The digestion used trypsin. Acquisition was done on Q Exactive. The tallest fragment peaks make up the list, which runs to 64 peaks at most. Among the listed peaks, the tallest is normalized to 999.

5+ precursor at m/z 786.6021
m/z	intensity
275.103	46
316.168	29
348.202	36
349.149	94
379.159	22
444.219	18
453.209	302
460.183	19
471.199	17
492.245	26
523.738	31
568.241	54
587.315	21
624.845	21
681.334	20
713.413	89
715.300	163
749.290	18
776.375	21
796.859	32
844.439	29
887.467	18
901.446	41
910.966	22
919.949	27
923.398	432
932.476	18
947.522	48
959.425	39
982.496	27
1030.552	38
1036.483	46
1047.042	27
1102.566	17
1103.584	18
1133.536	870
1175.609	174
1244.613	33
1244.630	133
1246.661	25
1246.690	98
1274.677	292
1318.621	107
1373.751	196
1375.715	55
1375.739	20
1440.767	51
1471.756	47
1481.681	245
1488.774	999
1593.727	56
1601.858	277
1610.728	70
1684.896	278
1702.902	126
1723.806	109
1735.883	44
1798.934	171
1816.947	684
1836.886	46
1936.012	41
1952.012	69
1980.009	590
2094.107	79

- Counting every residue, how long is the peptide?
  34 residues.

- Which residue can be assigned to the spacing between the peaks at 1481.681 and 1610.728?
  The spacing of 129.047 matches glutamate (E), whose residue mass is 129.043.

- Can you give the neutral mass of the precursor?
  The calculation (m/z − 1.00728) × 5 returns 3927.974 Da.

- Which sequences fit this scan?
  LMAAGIRPHNNVVDITNYILLEYGQPLHAFDYDR, 99%

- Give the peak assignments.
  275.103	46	unknown
316.168	29	b3
348.202	36	b7-H2O^2
349.149	94	y5-H2O^2
379.159	22	internal-TNY
444.219	18	unknown
453.209	302	y3
460.183	19	unknown
471.199	17	internal-HAFD
492.245	26	internal-ITNY
523.738	31	unknown
568.241	54	y4
587.315	21	unknown
624.845	21	unknown
681.334	20	internal-PLHAFD
713.413	89	b7
715.300	163	y5
749.290	18	unknown
776.375	21	unknown
796.859	32	y13-H2O^2
844.439	29	unknown
887.467	18	unknown
901.446	41	unknown
910.966	22	unknown
919.949	27	unknown
923.398	432	y7
932.476	18	unknown
947.522	48	b9
959.425	39	unknown
982.496	27	unknown
1030.552	38	unknown
1036.483	46	y8
1047.042	27	b19^2
1102.566	17	unknown
1103.584	18	b20^2
1133.536	870	y9
1175.609	174	b11
1244.613	33	unknown
1244.630	133	unknown
1246.661	25	unknown
1246.690	98	a12
1274.677	292	b12
1318.621	107	y11
1373.751	196	b13
1375.715	55	unknown
1375.739	20	unknown
1440.767	51	unknown
1471.756	47	b14-NH3
1481.681	245	y12
1488.774	999	b14
1593.727	56	unknown
1601.858	277	b15
1610.728	70	y13
1684.896	278	b16-H2O
1702.902	126	b16
1723.806	109	y14
1735.883	44	unknown
1798.934	171	b17-H2O
1816.947	684	b17
1836.886	46	y15
1936.012	41	unknown
1952.012	69	a18
1980.009	590	b18
2094.107	79	unknown

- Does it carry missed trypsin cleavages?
  No missed cleavages.